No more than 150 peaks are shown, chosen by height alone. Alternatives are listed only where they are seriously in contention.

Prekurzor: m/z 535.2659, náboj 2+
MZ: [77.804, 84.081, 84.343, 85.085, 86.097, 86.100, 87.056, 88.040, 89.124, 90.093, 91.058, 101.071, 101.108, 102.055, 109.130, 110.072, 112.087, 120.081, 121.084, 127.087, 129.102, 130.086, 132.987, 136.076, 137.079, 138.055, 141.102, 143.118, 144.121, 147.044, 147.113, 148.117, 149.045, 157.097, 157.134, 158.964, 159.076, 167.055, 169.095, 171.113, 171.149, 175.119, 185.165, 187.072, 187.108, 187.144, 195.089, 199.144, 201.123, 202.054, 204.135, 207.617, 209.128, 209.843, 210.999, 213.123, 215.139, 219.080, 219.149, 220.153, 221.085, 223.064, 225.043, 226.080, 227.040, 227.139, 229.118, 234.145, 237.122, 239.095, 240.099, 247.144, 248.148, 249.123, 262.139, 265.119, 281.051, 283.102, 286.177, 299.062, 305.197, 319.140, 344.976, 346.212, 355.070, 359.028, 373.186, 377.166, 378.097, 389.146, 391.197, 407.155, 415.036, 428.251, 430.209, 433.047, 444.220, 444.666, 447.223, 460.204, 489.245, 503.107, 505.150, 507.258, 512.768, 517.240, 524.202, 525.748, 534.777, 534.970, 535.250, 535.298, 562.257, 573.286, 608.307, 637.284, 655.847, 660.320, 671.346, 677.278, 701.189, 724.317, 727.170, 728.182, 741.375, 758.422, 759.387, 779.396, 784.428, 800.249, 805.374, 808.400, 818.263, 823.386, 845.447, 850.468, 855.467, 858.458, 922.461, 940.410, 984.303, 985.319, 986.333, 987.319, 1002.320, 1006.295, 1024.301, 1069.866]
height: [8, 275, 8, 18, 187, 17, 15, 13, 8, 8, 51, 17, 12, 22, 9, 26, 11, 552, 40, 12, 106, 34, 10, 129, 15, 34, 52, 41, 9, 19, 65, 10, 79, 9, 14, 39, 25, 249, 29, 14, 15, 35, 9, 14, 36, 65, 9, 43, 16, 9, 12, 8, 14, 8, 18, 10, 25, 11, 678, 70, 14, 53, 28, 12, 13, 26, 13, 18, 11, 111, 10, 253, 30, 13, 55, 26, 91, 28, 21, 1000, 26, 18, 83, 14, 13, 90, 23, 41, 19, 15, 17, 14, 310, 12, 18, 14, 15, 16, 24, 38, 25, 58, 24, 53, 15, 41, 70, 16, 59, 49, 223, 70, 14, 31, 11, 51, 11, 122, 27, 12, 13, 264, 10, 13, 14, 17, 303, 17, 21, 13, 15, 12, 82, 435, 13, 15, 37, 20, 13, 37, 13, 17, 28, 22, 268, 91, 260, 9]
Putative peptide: FVVSIM(ox)DDK
Confidence in the match: firm
Mods: oxidation on M6
Theoretical neutral mass: 1068.5161 Da
Precursor error: +1.0 ppm
Bonds covered: 8 of 8
Measured neutral mass: 1068.517 Da
Matched peaks:
219.149,a2
120.081,Imm-F
823.386,y7
759.387,y7-64
84.081,Imm-K-17
724.317,y6
247.144,b2
86.097,Imm-L/I
660.320,y6-64
129.102,y1-18
220.153,a2 isotope
524.202,y4
147.113,y1
262.139,y2
637.284,y5
377.166,y3
121.084,Imm-F isotope
460.204,y4-64
130.086,y1-17
573.286,y5-64
248.148,b2 isotope
447.223,int. VSIM(ox)
286.177,int. VVS
858.458,y8-64
378.097,int. M(ox)DD
85.085,Imm-K-17 isotope
805.374,y7-18
346.212,b3
922.461,y8
88.040,Imm-D
101.108,Imm-K
148.117,y1 isotope

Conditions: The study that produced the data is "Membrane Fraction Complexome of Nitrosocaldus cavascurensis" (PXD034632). The sample is from Candidatus Nitrosocaldus cavascurensis. Enzyme: trypsin. Instrument = Q Exactive HF. Fragment peaks have been charge-reduced to 1+ wherever their charge could be determined.